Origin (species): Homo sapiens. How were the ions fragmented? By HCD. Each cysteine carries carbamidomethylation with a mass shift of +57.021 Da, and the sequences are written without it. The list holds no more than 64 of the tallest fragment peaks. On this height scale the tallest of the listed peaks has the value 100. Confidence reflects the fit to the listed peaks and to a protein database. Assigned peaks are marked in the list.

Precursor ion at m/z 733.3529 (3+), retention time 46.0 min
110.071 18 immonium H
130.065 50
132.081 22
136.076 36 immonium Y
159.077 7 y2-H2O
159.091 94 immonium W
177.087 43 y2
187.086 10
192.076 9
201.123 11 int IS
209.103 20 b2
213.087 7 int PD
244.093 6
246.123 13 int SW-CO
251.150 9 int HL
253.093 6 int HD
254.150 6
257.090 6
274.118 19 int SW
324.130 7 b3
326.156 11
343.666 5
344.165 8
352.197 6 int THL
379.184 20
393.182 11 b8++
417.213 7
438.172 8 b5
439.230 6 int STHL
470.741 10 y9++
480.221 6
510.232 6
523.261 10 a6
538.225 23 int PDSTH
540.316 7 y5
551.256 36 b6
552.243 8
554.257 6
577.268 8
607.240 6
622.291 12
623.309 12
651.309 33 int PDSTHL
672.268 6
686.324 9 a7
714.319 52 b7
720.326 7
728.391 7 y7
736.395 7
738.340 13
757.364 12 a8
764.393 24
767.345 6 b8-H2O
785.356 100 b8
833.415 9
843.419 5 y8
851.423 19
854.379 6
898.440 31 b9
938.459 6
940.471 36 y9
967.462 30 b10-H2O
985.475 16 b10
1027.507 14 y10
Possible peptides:
#1 AHDGGIYAISWSPDSTHLLSA (high, 99%)
PTMs: none | Molecular formula: C98H144N26O32 | Calculated mass: 2197.0440 Da | Bonds covered: 14 of 20 | Protein match: WD repeat-containing protein 1 (WDR1, O75083) | Organism: Homo sapiens | Measured neutral mass: 2197.037 Da